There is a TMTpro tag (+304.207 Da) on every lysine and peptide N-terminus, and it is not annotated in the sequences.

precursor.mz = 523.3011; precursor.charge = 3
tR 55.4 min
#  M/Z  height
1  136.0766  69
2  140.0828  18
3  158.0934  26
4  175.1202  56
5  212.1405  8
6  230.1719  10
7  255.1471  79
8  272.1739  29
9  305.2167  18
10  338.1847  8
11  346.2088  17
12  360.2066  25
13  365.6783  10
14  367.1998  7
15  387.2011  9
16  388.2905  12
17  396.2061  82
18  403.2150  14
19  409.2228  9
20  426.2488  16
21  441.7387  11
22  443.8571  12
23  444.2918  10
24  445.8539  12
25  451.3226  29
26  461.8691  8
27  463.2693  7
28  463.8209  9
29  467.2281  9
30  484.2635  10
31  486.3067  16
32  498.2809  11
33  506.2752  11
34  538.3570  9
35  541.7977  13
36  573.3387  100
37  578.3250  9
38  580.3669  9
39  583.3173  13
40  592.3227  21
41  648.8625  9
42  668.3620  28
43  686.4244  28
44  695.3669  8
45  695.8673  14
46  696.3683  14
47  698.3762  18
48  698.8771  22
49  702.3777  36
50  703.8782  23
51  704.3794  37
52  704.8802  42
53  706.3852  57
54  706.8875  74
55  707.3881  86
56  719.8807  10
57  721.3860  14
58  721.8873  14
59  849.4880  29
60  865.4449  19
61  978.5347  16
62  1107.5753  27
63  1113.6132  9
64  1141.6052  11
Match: REEYISTLPR (prob. 0.99)
PTMs: only the fixed ones | Chemical formula: C63[13C]7H115N17[15N]2O21 | Calculated monoisotopic mass: 1566.8690 Da | Matched intensity: 44% | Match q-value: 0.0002 | Precursor neutral mass: 1566.881 Da | Order not shown by the fragments: none
Explained peaks: y5 (573.3387) | y2-NH3 (255.1471) | imm. Y (136.0766) | y1 (175.1202) | b3-NH3 (702.3777) | y2 (272.1739) | y7 (849.4880) | y6 (686.4244) | y9 (1107.5753) | y1-NH3 (158.0934) | b3^2 (360.2066) | b7^2 (592.3227) | b4-NH3 (865.4449) | cleaved tag (305.2167) | y8 (978.5347) | y4 (486.3067) | b6^2 (541.7977) | b7-H2O^2 (583.3173) | b5^2 (498.2809) | b4^2 (441.7387) | b8^2 (648.8625)

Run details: The biological material was derived from Mus musculus. Recorded for this sample: run type: fraction series; material: cerebellum; fraction: 54. The protein sample was treated with trypsin for digestion. Measured on Orbitrap Exploris 480 (HCD).